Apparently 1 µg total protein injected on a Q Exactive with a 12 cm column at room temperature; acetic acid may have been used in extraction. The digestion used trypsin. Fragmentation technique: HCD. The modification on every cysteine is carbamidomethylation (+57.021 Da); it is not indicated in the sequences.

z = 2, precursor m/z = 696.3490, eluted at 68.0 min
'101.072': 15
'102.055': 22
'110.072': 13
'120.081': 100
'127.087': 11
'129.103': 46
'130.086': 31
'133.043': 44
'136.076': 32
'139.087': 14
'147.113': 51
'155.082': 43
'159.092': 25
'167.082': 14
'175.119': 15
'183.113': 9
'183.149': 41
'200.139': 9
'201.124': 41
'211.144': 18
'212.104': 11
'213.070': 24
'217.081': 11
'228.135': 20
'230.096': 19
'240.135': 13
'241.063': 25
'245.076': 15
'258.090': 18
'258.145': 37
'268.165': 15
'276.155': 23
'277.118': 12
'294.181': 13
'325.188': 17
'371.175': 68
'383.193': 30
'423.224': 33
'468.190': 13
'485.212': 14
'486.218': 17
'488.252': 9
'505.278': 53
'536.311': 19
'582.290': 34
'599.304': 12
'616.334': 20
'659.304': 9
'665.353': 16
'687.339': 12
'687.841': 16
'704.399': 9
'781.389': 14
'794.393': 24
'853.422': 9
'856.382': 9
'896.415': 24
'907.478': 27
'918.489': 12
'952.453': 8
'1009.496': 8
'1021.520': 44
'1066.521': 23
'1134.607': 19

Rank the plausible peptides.
CPLNLEELFEK
Match confidence: almost certain, 99%

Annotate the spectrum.
102.055 = Imm-E | 120.081 = Imm-F | 129.103 = y1-18 | 130.086 = y1-17 | 133.043 = a1 | 147.113 = y1 | 183.149 = int. PL-28 | 200.139 = int. LN-28 | 211.144 = int. PL | 228.135 = int. LN | 230.096 = a2 | 258.090 = b2 | 258.145 = y2-18 | 276.155 = y2 | 277.118 = int. FE | 325.188 = int. PLN | 371.175 = b3 | 423.224 = y3 | 468.190 = b4-17 | 486.218 = int. NLEE | 536.311 = y4 | 616.334 = y10^2+ | 665.353 = y5 | 687.339 = prec-18^2+ | 687.841 = prec-17^2+ | 794.393 = y6 | 856.382 = b7 | 907.478 = y7 | 952.453 = b8-17 | 1021.520 = y8 | 1134.607 = y9